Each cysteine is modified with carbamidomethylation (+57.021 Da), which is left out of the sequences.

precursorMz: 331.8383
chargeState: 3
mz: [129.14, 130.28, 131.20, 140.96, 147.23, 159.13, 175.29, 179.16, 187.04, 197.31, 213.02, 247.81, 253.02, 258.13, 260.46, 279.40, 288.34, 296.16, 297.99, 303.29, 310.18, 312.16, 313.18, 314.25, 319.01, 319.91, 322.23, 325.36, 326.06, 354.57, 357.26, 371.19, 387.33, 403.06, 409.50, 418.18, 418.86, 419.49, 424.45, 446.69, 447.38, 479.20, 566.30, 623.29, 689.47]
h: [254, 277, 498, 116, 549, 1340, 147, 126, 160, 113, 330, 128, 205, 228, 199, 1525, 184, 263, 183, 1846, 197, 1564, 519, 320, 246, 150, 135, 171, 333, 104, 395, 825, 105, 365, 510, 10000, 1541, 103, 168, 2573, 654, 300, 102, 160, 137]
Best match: TGPDEHPLK
How sure: 99%
Mods: none; Molecular formula: C43H68N12O15; Monoisotopic mass: 992.4927 Da; Share of listed intensity explained: 70%; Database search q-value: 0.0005; Measured neutral mass: 992.493 Da
Ion assignments: 129.14 = y1-H2O | 147.23 = y1 | 159.13 = b2 | 279.40 = y7³⁺ | 303.29 = y5-H2O²⁺ | 312.16 = y5²⁺ | 326.06 = precursor-H2O³⁺ | 357.26 = y3 | 371.19 = b4 | 418.18 = y7²⁺ | 446.69 = y8²⁺

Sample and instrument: The sample was taken from Oryza sativa. The sample: material: undifferentiated cultured cells; extract: tryptic digest; fraction: SCX fraction 2. Protease for the digest: trypsin. The mass spectrometer was LTQ Orbitrap. Expect fragment mass errors of up to 0.5 m/z.